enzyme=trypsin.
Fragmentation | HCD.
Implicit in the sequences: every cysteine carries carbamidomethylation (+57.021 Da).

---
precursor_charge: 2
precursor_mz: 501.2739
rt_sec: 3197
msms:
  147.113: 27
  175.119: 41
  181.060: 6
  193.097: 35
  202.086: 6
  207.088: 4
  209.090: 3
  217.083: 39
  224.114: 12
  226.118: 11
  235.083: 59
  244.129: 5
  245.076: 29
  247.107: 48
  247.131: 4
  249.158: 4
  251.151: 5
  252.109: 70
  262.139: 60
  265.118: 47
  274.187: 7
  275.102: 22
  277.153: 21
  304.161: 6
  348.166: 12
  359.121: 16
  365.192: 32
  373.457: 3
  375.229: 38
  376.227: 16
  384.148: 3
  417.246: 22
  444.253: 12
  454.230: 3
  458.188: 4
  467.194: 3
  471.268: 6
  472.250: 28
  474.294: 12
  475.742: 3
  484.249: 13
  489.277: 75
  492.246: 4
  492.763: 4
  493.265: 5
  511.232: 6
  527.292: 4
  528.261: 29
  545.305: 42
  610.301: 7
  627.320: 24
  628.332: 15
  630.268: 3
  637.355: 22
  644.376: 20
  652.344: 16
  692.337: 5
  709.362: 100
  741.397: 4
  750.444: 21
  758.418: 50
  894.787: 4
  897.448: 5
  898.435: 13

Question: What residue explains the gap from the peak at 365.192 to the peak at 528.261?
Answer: The match is tyrosine (Y): gap 163.069, residue mass 163.063.

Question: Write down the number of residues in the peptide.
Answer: Length: 8 residues.

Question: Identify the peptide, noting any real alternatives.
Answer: NHLYVIDK - 99%

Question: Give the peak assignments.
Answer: 147.113: y1, 224.114: a2, 235.083: b2-NH3, 244.129: y2-H2O, 252.109: b2, 262.139: y2, 348.166: b3-NH3, 365.192: b3, 375.229: y3, 444.253: y7(2+), 474.294: y4, 492.763: parent-NH3(2+), 493.265: parent-NH3(2+)+i, 511.232: b4-NH3, 528.261: b4, 610.301: b5-NH3, 627.320: b5, 637.355: y5, 750.444: y6
Probable co-eluting peptide: DENVQLER/2 at m/z 501.75, with 175.119: y1, 245.076: b2, 304.161: y2, 359.121: b3, 417.246: y3, 458.188: b4, 545.305: y4, 644.376: y5, 758.418: y6